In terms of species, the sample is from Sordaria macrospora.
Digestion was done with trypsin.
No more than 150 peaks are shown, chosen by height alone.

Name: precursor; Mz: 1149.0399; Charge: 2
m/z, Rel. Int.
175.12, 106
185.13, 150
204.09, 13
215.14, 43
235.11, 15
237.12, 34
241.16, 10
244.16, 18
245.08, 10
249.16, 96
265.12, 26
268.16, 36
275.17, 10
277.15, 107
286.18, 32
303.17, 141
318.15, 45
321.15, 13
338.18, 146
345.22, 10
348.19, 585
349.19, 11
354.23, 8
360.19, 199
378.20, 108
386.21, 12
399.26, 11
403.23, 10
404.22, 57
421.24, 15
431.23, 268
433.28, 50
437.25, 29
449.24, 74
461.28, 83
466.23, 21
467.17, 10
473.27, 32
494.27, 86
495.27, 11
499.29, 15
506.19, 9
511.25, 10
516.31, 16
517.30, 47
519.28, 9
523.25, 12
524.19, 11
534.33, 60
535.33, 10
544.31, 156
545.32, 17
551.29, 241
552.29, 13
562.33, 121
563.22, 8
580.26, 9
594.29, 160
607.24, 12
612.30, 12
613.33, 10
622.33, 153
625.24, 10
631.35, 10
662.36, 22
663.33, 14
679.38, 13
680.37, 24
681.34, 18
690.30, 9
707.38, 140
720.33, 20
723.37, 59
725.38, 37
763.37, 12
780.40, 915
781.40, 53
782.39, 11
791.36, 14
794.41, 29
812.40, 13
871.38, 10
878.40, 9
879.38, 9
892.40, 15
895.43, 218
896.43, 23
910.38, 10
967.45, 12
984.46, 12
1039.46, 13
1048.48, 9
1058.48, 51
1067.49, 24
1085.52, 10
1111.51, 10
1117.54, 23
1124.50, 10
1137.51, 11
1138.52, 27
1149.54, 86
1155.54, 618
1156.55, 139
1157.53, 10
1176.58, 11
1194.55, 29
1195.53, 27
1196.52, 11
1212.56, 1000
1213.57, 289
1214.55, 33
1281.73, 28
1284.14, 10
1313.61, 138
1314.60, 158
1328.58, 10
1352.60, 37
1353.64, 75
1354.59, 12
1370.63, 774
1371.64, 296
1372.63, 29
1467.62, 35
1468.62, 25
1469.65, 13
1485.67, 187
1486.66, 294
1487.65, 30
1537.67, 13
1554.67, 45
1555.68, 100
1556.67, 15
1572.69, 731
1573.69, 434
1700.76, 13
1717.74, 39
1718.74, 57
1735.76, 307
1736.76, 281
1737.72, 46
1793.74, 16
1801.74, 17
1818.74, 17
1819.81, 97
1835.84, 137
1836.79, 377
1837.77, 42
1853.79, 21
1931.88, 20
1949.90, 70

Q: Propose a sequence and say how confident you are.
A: ALYLTYSDGTGPYDGTAGGVYR
How sure: confident
Next best: none in contention

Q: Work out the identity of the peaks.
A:
ion	m/z
y1+ +R	175.12
y2+ +Y	338.18
y3+ +V	437.25
y4+ +G	494.27
y5+ +G	551.29
y6+ +A	622.33
y7+ +T	723.37
y8+ +G	780.40
y9+ +D	895.43
y10+ +Y	1058.48
y11+ +P	1155.54
y12+ +G	1212.56
y13+ +T	1313.61
y14+ +G	1370.63
y15+ +D	1485.67
y16+ +S	1572.69
y17+ +Y	1735.76
y18+ +T	1836.79
y19+ +L	1949.90
b2+ +AL	185.13
b3+ +Y	348.19
b4+ +L	461.28
b5+ +T	562.33
b6+ +Y	725.38
b9+ +SDG	984.46
b10+ +T	1085.52
y2-NH3+	321.15
y8-NH3+	763.37
y9-NH3+	878.40
y11-NH3+	1138.52
y12-H2O+	1194.55
y12-NH3+	1195.53
y16-H2O+	1554.67
y16-NH3+	1555.68
y17-H2O+	1717.74
y17-NH3+	1718.74
y18-NH3++	910.38
y19-H2O+	1931.88
y20-NH3++	1048.48
b5-H2O+	544.31
b6-H2O+	707.38
b7-H2O+	794.41
b10-H2O+	1067.49
a4+	433.28
a5+	534.33
int. LT	215.14
int. TY-CO	237.12
int. LY-CO	249.16
int. TY	265.12
int. LY	277.15
int. GPY	318.15
int. YLT-H2O	360.19
int. YLT	378.20
b3+ isotope	349.19
a5+ isotope	535.33
b5-H2O+ isotope	545.32
y5+ isotope	552.29
y8+ isotope	781.40
y9+ isotope	896.43
y11+ isotope	1156.55
y12+ isotope	1213.57
y13+ isotope	1314.60
y14+ isotope	1371.64
y14+ 2nd isotope	1372.63
y15+ isotope	1486.66
y16-NH3+ isotope	1556.67
y16+ isotope	1573.69
y17+ isotope	1736.76

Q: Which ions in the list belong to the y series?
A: y1, y2, y3, y4, y5, y6, y7, y8, y9, y10, y11, y12, y13, y14, y15, y16, y17, y18 and y19.

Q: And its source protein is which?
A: CBM1 domain-containing protein (SMACR_06979, A0A8S8ZFE6), residues 271 to 292.

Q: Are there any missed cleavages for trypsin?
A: Count: 0.

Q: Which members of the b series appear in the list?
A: b2, b3, b4, b5, b6, b9 and b10.